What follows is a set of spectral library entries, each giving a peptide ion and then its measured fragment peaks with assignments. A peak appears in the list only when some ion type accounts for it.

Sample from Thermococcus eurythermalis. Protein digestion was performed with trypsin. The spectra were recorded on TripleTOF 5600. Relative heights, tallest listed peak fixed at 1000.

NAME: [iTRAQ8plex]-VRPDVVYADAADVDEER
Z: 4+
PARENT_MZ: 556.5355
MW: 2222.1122
#m/z	norm. int.	Ion
136.076	1000	imm(Y)
175.116	353	y1
304.163	402	y2
305.207	297	cleaved tag
350.134	160	int YAD
404.281	641	b1
433.207	545	y3
436.272	467	b5^2+
485.792	224	b6^2+
543.349	224	b2-NH3
548.226	320	y4
647.280	352	y5
660.341	160	b9^2+
755.417	192	b4-NH3
762.309	338	y6
772.469	970	b4
833.351	160	y7
854.511	137	b5-NH3
871.512	288	b5
904.389	161	y8
942.603	353	a6
951.477	73	b15-H2O^2+
970.604	320	b6
1105.665	96	a7
1133.653	545	b7
1319.728	777	b9
1390.799	169	b10
Match probability: 99%

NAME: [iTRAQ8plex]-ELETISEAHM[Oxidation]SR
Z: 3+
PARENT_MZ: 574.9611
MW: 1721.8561
#m/z	norm. int.	Ion
102.055	85	imm(E)
110.071	270	imm(H)
175.119	171	y1
245.125	59	y2-NH3
262.143	74	y2
305.211	122	cleaved tag
309.148	64	y5^2+
345.185	85	y3-CH4SO
406.255	92	a1
409.188	111	y3
425.179	58	int SEAH
434.251	1000	b1
465.224	80	y8-NH3^2+
482.243	185	y4-CH4SO
519.341	124	a2
529.326	58	b2-H2O
546.253	64	y4
547.335	402	b2
553.282	460	y5-CH4SO
617.287	96	y5
648.384	107	a3
676.372	508	b3
682.332	151	y6-CH4SO
746.320	48	y6
749.434	70	a4
759.420	323	b4-H2O
769.363	654	y7-CH4SO
777.436	376	b4
833.354	57	y7
872.479	53	b5-H2O
882.452	118	y8-CH4SO
890.512	48	b5
946.435	53	y8
959.526	60	b6-H2O
Match probability: 90%